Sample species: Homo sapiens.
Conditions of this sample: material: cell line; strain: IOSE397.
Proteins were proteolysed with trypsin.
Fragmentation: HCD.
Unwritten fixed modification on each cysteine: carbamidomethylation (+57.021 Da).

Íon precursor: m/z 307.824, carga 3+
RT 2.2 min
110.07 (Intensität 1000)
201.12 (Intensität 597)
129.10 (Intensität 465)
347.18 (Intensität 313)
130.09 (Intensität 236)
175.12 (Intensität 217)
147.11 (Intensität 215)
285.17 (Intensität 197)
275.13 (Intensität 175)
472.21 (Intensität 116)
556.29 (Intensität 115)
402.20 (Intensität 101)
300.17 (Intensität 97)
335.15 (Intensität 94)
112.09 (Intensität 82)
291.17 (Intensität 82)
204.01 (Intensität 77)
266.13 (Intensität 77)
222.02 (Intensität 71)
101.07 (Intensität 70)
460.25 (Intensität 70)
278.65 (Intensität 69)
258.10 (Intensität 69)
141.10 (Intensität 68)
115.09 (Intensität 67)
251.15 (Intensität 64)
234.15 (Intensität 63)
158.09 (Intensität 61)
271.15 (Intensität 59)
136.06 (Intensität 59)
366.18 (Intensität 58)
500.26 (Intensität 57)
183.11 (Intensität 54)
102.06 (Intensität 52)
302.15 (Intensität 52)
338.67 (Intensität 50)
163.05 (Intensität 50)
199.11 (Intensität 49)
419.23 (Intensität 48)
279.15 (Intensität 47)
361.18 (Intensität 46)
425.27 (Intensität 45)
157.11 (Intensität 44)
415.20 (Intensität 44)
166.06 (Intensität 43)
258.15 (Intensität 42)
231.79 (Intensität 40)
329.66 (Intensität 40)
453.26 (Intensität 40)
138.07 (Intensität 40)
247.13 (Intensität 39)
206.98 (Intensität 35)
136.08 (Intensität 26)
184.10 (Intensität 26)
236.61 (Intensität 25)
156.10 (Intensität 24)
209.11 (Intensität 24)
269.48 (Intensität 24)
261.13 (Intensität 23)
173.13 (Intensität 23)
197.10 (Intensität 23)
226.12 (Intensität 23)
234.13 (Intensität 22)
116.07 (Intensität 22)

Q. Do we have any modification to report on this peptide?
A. No reportable modification.

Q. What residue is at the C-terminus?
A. Lysine, symbol K.

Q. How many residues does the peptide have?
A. 8 residues long.

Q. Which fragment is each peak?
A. [(110.07, "Imm-H"), (201.12, "a2"), (129.10, "y1-H2O"), (347.18, "y6 2+"), (130.09, "y1-NH3"), (147.11, "y1"), (275.13, "HH internal"), (556.29, "y5"), (402.20, "y4-NH3"), (291.17, "y3"), (266.13, "HQ internal"), (101.07, "Imm-Q"), (278.65, "y5 2+"), (251.15, "LH internal"), (234.15, "y2"), (366.18, "b3"), (338.67, "y6-NH3 2+"), (419.23, "y4"), (231.79, "y6 3+"), (247.13, "HH-CO internal"), (269.48, "y7 3+")]

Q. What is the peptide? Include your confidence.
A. DLHHQGSK [confident]